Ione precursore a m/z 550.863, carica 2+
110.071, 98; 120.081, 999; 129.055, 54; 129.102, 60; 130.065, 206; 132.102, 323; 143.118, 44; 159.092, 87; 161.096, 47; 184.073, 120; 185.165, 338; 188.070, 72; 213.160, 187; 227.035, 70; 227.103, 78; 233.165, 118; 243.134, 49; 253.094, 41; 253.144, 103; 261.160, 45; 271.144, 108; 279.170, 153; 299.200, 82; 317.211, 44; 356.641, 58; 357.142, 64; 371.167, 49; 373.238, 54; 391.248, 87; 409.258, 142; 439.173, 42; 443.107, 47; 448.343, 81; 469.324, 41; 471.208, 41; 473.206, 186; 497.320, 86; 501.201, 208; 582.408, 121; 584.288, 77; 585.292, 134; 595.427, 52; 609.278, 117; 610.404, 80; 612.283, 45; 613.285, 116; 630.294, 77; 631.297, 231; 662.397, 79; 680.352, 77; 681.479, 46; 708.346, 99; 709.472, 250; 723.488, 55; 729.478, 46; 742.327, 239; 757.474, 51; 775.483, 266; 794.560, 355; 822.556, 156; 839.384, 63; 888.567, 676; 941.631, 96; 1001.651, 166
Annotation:
132.102 → y1
279.170 → y2
662.397 → y5
775.483 → y6
888.567 → y7
1001.651 → y8
213.160 → b2
595.427 → b5
709.472 → b6
822.556 → b7
261.160 → y2-H2O
185.165 → a2
681.479 → a6
794.560 → a7
497.320 → internal LIRN
120.081 → imm. F
Suggested sequence: VLLIRNIFL, 99%
Chemical formula: C54H93N13O11 | Calculated mass: 1099.7118 Da | Cleavages seen: 8 of 8 | Protein: Transmembrane channel-like protein 5 (TMC5, Q6UXY8) | Residues: 693-701 | Measured neutral mass: 1099.711 Da | Order not shown by the fragments: none

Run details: The analysed material came from Homo sapiens. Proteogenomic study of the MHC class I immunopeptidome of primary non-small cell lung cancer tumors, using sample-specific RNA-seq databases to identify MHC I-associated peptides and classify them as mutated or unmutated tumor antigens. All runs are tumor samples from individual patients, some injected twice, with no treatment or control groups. Conditions of this sample: material: lung tumor tissue; clinical group: non-small cell lung carcinoma; extract: MHC class I immunoprecipitation (W6/32), eluted peptides. No protease digestion was performed before the peptides were measured. The data come from orbitrap.